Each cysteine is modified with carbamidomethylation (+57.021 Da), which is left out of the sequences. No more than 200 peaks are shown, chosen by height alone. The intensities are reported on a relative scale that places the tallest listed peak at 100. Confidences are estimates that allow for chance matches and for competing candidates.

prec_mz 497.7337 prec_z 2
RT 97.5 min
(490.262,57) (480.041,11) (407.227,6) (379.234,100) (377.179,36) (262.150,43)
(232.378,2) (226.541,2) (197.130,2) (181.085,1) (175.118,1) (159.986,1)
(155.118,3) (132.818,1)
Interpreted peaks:
mz,ion
175.118,y1 +R
262.150,y2 +S
377.179,y3 +D
490.262,y4 +L
407.227,b4-H3PO4
197.130,a2
Hits:
- [-17.0265]-QLS[+79.9663]LLDSR (confidence 99%)
Calculated monoisotopic mass: 993.4532 Da
Error: -0.4 ppm
Organism: Mus musculus
Measured neutral mass: 993.453 Da

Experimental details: Sample: Mus musculus. Experimental condition: extract: TiO2 phosphopeptide enrichment. The proteins underwent trypsin digestion. Data were collected on Q Exactive Plus.